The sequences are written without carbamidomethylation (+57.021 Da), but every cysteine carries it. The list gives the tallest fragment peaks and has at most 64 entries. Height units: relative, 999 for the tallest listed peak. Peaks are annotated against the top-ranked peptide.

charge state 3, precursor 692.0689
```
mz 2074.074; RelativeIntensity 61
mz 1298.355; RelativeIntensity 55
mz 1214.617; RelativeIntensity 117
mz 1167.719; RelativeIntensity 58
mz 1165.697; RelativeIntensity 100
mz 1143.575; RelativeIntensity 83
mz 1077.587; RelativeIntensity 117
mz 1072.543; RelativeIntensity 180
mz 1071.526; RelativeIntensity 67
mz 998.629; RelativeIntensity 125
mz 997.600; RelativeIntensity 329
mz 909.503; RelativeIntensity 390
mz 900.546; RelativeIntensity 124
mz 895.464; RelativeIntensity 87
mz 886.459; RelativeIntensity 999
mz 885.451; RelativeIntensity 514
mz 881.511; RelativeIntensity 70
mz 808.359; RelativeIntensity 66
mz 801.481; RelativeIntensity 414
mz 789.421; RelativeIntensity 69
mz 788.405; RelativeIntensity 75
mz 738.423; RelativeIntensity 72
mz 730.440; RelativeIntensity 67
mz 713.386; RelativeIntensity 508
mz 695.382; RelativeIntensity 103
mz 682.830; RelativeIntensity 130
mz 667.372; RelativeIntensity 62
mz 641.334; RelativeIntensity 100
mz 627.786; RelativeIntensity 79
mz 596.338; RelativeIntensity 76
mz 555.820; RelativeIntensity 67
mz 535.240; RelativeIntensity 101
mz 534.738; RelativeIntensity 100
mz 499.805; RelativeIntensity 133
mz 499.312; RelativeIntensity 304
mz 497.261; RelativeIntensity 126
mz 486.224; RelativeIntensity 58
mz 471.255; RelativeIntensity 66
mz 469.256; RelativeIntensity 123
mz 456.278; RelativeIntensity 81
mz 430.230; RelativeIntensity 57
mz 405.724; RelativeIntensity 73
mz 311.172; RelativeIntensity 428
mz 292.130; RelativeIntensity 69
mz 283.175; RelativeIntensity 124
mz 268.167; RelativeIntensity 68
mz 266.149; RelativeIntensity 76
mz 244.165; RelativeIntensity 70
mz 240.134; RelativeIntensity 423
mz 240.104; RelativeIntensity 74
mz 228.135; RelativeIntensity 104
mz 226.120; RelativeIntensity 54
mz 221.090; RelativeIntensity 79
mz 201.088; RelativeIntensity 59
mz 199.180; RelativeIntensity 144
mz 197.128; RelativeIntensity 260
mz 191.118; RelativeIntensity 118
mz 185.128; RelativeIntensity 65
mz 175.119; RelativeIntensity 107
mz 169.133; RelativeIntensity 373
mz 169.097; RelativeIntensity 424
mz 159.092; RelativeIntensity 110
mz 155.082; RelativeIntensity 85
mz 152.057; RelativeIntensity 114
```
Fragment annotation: 730.440 y7 | 801.481 y8 | 900.546 y9 | 997.600 y10 | 499.312 y10 2+ | 1165.697 y12 | 456.278 b4 | 713.386 b7 | 405.724 b8 2+ | 909.503 b9 | 1077.587 b11 | 695.382 b7-H2O | 881.511 a9 | 266.149 internal PAP | 268.167 internal VPA | 596.338 internal PVATQV
Potential peptides:
1. KVLDGAEPVPAPVATQVAAIK (90%)
Modified residues: none
Chemical formula: C94H160N24O28
Calculated monoisotopic mass: 2073.1834 Da
Precursor error: +0.7 ppm
Protein: Transferase/phosphorylase (Rmet_0274, Q1LRR6)
Species: Cupriavidus metallidurans
Observed mass: 2073.185 Da
Order not shown by the fragments: K1-D4, G5-E7, P10-A11, T15-K21

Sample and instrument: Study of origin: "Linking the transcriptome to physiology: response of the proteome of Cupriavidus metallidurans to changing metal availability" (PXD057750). This sample is of Cupriavidus metallidurans CH34 origin. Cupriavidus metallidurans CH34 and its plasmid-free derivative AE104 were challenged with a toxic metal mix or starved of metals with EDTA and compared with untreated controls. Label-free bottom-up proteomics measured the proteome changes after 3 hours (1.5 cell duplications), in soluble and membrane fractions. Recorded for this sample: medium: Tris-buffered mineral salt medium with sodium gluconate. Proteins were cut into peptides with trypsin. Fragmentation by HCD; spectra measured on Orbitrap Exploris 480.